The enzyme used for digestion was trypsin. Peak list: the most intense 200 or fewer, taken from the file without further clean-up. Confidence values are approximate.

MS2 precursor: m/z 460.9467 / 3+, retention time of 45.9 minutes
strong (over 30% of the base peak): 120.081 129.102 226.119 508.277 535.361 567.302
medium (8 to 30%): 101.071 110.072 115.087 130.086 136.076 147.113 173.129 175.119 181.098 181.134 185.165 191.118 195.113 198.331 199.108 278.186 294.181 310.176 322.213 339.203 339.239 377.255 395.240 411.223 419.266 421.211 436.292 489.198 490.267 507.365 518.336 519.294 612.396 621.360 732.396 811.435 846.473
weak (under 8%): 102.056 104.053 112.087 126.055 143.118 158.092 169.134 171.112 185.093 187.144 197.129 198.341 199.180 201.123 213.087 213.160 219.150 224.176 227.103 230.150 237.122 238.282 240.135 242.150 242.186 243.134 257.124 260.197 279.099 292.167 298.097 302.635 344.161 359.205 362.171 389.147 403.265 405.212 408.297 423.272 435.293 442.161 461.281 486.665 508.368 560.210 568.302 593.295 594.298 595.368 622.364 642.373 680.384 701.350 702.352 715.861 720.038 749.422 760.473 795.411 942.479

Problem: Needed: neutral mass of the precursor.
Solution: 1379.818 Da, from (m/z − 1.00728) × 3.

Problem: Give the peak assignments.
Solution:
- y(1)+ +K, 147.113
- y(2)+ +Y, 310.176
- y(3)+ +T, 411.223
- y(4)+ +P, 508.277
- y(5)+ +I, 621.360
- y(6)+ +Q, 749.422
- y(7)+ +P, 846.473
- b(2)+ +KL, 242.186
- b(3)+ +P, 339.239
- b(4)+ +P, 436.292
- b(5)+ +V, 535.361
- b(7)+ +PQ, 760.473
- y(1)-H2O+, 129.102
- y(1)-NH3+, 130.086
- y(2)-H2O+, 292.167
- y(4)-H2O+, 490.267
- y(6)-NH3+, 732.396
- b(2)-H2O+, 224.176
- b(3)-NH3+, 322.213
- b(4)-NH3+, 419.266
- b(5)-NH3+, 518.336
- a(4)+, 408.297
- a(5)+, 507.365
- int(PPV), 294.181
- int(PQI), 339.203
- int(PTY-H2O), 344.161
- int(PTY), 362.171
- int(PPVPQ), 519.294
- Imm-Q, 101.071
- Imm-Y, 136.076
- a(5)+ isotope, 508.368
- y(5)+ isotope, 622.364

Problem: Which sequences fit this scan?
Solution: KLPPVPQIPTYK
Confidence in the match: 99%